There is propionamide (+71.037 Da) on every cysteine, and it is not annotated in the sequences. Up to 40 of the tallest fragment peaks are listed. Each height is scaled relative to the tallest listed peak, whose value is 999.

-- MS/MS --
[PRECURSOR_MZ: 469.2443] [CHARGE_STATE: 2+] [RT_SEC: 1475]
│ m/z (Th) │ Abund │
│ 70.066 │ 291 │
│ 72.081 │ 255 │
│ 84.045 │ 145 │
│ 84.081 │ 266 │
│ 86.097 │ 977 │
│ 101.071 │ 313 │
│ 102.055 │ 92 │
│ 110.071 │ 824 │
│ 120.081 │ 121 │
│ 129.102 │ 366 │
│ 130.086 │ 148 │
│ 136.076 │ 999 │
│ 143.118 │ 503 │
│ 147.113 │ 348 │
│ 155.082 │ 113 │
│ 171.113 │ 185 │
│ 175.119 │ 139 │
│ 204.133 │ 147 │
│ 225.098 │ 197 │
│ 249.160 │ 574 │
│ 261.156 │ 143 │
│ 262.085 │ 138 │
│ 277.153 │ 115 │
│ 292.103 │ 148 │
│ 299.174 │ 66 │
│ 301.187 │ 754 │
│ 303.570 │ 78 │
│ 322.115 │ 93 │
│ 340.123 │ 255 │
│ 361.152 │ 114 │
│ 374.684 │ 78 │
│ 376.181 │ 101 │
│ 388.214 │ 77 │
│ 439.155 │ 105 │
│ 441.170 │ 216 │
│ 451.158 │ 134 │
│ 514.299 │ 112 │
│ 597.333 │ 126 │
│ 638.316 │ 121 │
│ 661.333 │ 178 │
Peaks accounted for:
147.113	y(1)
204.133	y(2)
301.187	y(3)
514.299	y(5)
661.333	y(6)
277.153	b(2)
129.102	y(1)-H2O
130.086	y(1)-NH3
597.333	y(6)-CH4SO
249.160	a(2)
155.082	int(PG)
262.085	int(M(ox)N)
361.152	int(M(ox)NV)
70.066	imm P
72.081	imm V
84.081	imm K-NH3
86.097	imm L/I
136.076	imm Y
Peptide: YLM(ox)NVPGK (prob. 0.99)
Theoretical neutral mass: 936.4739 Da
Precursor mass error: +0.2 ppm
Intensity explained: 59%
Bond coverage: 5 of 7
Taxon: Bos taurus
Observed mass: 936.474 Da
Residues the ladder does not order: Y1-L2, N4-V5

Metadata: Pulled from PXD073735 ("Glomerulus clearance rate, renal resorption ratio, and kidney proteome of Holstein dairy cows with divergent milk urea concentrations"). The biological source of the sample is Bos taurus. Proteolysis: trypsin. Instrument for these spectra: Q Exactive HF.